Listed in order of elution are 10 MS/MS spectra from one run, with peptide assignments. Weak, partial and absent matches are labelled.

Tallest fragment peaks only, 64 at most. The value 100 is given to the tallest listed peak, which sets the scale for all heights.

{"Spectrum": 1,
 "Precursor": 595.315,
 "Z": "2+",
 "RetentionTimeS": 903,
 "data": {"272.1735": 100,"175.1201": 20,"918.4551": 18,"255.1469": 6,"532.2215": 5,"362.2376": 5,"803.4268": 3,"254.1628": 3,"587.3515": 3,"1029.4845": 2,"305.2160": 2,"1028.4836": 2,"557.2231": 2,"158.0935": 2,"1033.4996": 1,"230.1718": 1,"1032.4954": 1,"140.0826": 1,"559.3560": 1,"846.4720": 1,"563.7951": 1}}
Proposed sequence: (+304.21)-GPQTDDPR (0.85); else anything else (0.15)
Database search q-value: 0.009 | Protein match: Protein kinase C gamma type (Prkcg, P63318) | Order not shown by the fragments: P2-Q3, T4-D5
Ion assignments:
272.1735	y_2
175.1201	y_1
918.4551	b_6
255.1469	y_2-NH3
362.2376	b_1
803.4268	b_5
254.1628	y_2-H2O
587.3515	b_3
305.2160	intact tag
557.2231	PQTDD internal
158.0935	y_1-NH3
559.3560	a_3

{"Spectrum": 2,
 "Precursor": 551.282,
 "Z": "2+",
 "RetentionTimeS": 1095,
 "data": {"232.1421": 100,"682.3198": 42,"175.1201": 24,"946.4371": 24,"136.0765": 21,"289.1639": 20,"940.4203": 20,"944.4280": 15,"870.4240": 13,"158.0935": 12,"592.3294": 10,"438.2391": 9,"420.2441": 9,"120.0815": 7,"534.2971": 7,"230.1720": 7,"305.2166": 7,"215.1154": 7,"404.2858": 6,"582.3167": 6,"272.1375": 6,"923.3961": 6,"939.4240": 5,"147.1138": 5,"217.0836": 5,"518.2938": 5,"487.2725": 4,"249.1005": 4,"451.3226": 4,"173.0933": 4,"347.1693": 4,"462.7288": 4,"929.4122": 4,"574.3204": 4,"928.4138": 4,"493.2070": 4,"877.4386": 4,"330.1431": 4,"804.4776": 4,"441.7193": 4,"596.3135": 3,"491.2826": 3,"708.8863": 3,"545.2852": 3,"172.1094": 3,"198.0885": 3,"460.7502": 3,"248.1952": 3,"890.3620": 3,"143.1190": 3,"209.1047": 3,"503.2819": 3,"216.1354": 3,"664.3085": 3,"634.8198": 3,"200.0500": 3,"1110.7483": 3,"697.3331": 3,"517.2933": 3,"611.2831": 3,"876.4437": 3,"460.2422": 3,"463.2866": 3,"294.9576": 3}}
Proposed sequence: (+304.21)-DATYDGR (0.90)
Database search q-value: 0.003 | Protein match: Alsin (Als2, Q920R0) | Order not shown by the fragments: none
Ion assignments:
232.1421	y_2
682.3198	y_6
175.1201	y_1
136.0765	immonium Y
870.4240	b_5
158.0935	y_1-NH3
592.3294	b_3
420.2441	b_1
305.2166	intact tag
215.1154	y_2-NH3
173.0933	AT internal
347.1693	y_3
574.3204	b_3-H2O
493.2070	y_4-NH3
330.1431	y_3-NH3
491.2826	b_2
664.3085	y_6-H2O
611.2831	y_5
463.2866	a_2

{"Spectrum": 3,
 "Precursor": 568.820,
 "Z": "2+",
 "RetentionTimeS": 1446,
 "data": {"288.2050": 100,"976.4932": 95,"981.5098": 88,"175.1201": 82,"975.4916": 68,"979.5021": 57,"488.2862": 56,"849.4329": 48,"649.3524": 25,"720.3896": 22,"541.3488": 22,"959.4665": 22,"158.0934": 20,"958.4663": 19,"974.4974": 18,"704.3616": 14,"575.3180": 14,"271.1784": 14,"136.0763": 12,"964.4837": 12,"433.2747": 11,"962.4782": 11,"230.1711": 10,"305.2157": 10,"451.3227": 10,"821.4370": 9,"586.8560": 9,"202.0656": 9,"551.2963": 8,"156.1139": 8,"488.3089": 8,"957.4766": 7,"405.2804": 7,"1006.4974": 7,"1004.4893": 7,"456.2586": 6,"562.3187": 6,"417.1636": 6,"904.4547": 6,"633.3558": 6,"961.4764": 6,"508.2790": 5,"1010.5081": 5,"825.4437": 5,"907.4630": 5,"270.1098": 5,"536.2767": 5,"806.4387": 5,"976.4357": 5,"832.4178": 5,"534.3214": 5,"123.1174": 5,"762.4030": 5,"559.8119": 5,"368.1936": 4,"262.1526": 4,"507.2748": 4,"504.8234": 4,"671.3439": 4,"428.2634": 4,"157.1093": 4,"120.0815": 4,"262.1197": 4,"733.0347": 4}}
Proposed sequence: (+304.21)-QEASELR (0.60); else (+304.21)-QTDAELR (0.20); else anything else (0.20)
More than one peptide fits the precursor and some of the fragments.
Ion assignments (top candidate):
288.2050	y_2
175.1201	y_1
849.4329	b_5
720.3896	b_4
158.0934	y_1-NH3
704.3616	y_6
575.3180	y_5
271.1784	y_2-NH3
433.2747	b_1
305.2157	intact tag
821.4370	a_5
405.2804	a_1
562.3187	b_2
417.1636	EASE internal
633.3558	b_3
534.3214	a_2
559.8119	precursor-H2O²⁺
157.1093	y_1-H2O

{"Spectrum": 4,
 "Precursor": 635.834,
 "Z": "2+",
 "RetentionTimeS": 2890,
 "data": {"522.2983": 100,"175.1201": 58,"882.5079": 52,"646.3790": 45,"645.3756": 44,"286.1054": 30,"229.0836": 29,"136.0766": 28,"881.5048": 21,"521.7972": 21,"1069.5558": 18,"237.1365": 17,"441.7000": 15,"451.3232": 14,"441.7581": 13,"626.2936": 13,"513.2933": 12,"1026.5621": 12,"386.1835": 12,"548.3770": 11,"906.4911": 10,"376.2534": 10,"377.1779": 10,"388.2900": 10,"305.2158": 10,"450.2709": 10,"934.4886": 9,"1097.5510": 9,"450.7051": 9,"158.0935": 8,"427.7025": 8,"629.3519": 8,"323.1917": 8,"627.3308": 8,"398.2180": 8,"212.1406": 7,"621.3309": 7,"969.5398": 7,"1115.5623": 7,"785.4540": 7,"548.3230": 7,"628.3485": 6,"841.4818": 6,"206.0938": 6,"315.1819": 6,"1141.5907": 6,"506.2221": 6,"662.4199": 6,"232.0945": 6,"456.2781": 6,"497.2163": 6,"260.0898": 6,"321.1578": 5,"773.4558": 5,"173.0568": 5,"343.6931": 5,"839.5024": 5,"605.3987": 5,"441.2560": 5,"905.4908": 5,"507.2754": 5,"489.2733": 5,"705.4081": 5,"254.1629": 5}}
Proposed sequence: (+42.01)-ADGSPRPPLYR (0.60); else anything else (0.40)
Ion assignments:
175.1201	y_1
645.3756	y_5
286.1054	b_3
229.0836	b_2
136.0766	immonium Y
881.5048	y_7-NH3
521.7972	y_9²⁺
626.2936	b_6
158.0935	y_1-NH3
323.1917	y_5²⁺
398.2180	GSPR internal
548.3230	y_4
628.3485	y_5-NH3
260.0898	DGS internal
321.1578	y_2-NH3
441.2560	y_7-NH3²⁺

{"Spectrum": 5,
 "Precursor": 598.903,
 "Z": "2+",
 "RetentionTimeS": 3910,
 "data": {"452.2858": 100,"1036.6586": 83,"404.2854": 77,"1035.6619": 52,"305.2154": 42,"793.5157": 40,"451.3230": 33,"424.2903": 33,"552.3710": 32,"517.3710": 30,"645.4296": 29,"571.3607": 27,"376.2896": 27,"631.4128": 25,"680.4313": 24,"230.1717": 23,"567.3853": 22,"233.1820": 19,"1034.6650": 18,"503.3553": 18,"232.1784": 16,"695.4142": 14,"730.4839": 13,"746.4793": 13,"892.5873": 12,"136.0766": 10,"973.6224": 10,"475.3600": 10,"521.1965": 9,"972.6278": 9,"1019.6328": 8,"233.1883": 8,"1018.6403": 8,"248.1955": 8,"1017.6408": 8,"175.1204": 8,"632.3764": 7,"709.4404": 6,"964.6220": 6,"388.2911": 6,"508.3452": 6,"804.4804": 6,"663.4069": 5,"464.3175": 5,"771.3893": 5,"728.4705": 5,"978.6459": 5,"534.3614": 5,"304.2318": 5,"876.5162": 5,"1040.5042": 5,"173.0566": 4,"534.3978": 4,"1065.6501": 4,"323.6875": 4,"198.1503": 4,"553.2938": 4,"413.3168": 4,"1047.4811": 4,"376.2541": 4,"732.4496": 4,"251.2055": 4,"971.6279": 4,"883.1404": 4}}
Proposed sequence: unknown

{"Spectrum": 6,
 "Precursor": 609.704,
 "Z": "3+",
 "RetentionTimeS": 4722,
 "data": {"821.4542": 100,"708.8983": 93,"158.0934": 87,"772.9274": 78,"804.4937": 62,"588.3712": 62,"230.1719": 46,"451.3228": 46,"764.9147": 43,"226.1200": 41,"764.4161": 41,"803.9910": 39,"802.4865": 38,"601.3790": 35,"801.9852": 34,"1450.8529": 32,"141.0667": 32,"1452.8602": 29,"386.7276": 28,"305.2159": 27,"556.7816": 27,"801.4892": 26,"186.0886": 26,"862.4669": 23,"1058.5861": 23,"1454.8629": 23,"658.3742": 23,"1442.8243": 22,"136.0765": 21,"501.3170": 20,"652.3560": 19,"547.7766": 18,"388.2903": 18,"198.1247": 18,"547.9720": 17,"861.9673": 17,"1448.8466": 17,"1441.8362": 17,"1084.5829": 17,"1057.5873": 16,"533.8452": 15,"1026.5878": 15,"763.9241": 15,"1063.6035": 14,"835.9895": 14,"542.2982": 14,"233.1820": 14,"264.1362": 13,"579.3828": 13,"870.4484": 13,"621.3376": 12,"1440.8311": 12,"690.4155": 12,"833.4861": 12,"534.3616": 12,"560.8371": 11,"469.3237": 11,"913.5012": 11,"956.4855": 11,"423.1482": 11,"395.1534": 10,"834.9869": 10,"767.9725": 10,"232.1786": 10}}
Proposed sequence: no confident match

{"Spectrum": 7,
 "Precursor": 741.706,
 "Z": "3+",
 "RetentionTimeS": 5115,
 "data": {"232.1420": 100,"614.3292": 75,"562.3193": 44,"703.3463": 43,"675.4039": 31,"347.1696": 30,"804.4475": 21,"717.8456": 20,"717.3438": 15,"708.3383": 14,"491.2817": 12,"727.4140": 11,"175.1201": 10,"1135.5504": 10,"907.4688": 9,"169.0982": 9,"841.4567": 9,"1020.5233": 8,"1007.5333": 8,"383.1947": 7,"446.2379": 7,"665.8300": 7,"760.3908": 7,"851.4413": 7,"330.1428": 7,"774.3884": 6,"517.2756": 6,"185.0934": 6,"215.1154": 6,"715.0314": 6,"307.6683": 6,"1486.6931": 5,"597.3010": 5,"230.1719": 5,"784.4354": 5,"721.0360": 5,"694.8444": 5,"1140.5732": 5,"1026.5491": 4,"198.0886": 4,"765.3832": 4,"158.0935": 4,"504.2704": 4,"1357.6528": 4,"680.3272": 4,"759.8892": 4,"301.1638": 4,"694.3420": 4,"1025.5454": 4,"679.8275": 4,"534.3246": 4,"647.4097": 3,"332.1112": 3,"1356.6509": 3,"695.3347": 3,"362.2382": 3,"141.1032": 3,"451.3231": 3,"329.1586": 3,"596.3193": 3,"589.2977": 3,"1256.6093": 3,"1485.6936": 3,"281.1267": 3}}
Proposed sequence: (+304.21)-GEAIETDDTM(+15.99)GGIPAVNGR (0.95)
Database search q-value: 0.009 | Protein match: Phosphatidylinositol 4-phosphate 5-kinase type-1 gamma (Pip5k1c, O70161) | Order not shown by the fragments: T6-D7, T9-N17
Ion assignments:
232.1420	y_2
562.3193	b_3
675.4039	b_4
804.4475	b_5
491.2817	b_2
175.1201	y_1
1135.5504	b_8
1020.5233	b_7
215.1154	y_2-NH3
158.0935	y_1-NH3
534.3246	a_3
647.4097	a_4
332.1112	TDD internal
362.2382	b_1
329.1586	y_3-NH3
596.3193	y_6-NH3

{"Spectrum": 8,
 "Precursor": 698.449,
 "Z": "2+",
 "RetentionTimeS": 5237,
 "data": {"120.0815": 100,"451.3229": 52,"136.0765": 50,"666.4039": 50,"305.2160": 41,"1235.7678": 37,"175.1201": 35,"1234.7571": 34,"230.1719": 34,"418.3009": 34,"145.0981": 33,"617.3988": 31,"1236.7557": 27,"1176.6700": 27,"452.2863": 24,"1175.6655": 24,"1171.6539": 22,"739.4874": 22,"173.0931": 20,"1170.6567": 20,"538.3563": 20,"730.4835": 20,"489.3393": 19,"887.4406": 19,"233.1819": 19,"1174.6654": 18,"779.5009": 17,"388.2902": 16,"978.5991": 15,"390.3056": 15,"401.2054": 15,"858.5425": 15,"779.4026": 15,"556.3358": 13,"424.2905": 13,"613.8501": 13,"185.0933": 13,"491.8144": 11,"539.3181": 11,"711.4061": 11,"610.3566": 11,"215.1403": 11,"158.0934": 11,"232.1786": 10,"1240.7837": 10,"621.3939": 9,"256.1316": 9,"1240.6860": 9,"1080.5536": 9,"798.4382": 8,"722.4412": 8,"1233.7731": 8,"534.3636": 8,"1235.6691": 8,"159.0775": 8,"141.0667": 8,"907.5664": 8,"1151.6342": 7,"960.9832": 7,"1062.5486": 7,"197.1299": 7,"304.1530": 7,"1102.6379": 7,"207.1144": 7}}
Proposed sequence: (+304.21)-LAQLQSK(+304.21) (0.99)
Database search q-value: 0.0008 | Order not shown by the fragments: none
Ion assignments:
451.3229	y_1
305.2160	intact tag
418.3009	b_1
617.3988	b_3
538.3563	y_2
730.4835	b_4
489.3393	b_2
779.5009	y_4
978.5991	y_6
390.3056	a_1
858.5425	b_5
907.5664	y_5

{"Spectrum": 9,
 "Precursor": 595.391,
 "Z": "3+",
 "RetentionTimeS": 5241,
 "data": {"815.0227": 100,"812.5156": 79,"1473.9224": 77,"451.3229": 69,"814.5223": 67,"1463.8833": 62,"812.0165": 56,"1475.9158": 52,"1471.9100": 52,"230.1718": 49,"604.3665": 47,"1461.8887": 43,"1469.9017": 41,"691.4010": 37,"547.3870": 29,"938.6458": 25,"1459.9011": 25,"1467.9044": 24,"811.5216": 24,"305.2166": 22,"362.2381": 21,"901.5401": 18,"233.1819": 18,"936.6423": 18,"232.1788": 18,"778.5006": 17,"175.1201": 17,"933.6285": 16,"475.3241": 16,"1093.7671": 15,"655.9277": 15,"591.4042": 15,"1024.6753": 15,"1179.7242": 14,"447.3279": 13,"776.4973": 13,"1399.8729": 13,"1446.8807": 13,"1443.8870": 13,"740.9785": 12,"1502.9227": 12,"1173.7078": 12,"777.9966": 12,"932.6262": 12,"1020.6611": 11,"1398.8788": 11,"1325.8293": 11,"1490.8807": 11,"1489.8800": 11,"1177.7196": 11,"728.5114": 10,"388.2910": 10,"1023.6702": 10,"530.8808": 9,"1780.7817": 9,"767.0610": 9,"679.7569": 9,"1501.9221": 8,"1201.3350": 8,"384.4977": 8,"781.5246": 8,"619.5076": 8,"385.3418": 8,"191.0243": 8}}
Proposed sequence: (+304.21)-GLESPLK(+304.21)K(+304.21) (0.85); else anything else (0.15)
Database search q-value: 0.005 | Protein match: Phosphatidylinositide phosphatase SAC2 (Inpp5f, Q8CDA1) | Order not shown by the fragments: P5-L6
Ion assignments:
451.3229	y_1
604.3665	b_3
691.4010	b_4
547.3870	y_4²⁺
305.2166	intact tag
362.2381	b_1
901.5401	b_6
475.3241	b_2
1093.7671	y_4
447.3279	a_2

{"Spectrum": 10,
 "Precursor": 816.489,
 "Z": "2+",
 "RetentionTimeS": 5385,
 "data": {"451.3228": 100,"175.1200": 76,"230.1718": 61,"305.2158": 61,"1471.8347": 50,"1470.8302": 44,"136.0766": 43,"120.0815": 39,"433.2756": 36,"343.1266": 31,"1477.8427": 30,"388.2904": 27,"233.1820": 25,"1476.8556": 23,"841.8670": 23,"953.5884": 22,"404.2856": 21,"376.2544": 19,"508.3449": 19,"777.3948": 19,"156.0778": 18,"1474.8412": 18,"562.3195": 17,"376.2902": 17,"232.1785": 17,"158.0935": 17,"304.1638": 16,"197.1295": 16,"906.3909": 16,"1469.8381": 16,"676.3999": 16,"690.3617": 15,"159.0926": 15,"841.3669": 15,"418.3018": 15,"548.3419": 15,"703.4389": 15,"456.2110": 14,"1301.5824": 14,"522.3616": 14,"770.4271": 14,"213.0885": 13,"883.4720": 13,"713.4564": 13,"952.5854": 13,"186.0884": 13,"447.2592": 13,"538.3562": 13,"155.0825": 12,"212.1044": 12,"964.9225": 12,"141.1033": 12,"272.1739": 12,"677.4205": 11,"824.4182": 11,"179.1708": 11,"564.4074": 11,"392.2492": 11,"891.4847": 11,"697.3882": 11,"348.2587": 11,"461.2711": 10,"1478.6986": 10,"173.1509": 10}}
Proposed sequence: unidentified

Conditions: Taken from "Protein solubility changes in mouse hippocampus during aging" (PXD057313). organism=Mus musculus. The study examines how protein solubility changes in the mouse hippocampus during aging, profiling soluble and insoluble protein fractions. Samples from different ages and fractions were labelled with 18-plex TMT, pooled, and fractionated by basic pH reverse phase chromatography, so each run holds all conditions. Experimental condition: run type: fraction series; material: hippocampus; fraction: 15. The protease used was trypsin. The measurements used Orbitrap Exploris 480 as the mass spectrometer and HCD for fragmentation.